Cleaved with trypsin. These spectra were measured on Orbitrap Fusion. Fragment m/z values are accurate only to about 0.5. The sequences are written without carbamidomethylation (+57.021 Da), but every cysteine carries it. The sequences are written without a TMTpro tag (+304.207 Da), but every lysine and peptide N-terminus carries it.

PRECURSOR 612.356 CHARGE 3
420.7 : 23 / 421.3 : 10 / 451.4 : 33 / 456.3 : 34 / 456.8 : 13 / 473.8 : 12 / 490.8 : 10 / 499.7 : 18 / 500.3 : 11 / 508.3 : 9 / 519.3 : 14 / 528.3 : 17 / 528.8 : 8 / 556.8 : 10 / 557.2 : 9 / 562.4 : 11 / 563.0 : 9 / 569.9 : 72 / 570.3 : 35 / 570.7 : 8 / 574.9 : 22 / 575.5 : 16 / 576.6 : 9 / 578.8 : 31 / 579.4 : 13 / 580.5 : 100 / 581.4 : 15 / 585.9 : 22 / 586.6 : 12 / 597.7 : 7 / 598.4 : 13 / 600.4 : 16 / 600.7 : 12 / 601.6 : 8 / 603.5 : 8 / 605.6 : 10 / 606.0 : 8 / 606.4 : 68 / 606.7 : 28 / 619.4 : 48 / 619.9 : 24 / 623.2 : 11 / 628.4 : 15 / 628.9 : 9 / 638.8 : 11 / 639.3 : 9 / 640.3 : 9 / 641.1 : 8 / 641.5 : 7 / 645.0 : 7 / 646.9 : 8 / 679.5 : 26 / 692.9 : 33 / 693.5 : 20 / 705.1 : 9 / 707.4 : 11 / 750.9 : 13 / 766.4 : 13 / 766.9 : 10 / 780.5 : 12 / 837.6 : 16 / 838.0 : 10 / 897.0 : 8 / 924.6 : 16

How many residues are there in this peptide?
Peptide length = 12 residues.

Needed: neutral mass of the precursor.
1834.046 Da; that is (m/z − 1.00728) times 3.

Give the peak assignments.
| m/z | ion |
|---|---|
| 580.5 | y2 |
| 569.9 | b9-H2O++ |
| 606.4 | prec-H2O+++ |
| 619.4 | b10-H2O++ |
| 456.3 | b6++ |
| 451.4 | y1 |
| 692.9 | b11++ |
| 578.8 | b9++ |
| 679.5 | y3 |
| 528.3 | b8++ |
| 924.6 | y6 |
| 837.6 | y5 |
| 628.4 | b10++ |
| 581.4 | y2 isotope |
| 780.5 | y4 |
| 562.4 | y2-H2O |
| 563.0 | y8++ |

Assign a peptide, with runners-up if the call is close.
  VLGHEASGTVEK 0.99

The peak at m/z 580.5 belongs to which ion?
m/z 580.5, ion y2, the last 2 residues (EK), charge 1+.

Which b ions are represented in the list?
b6, b8, b9, b10 and b11.

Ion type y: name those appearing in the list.
y1, y2, y3, y4, y5, y6 and y8.

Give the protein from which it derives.
Sorbitol dehydrogenase (SORD, F6XVN0), residues 67 to 78.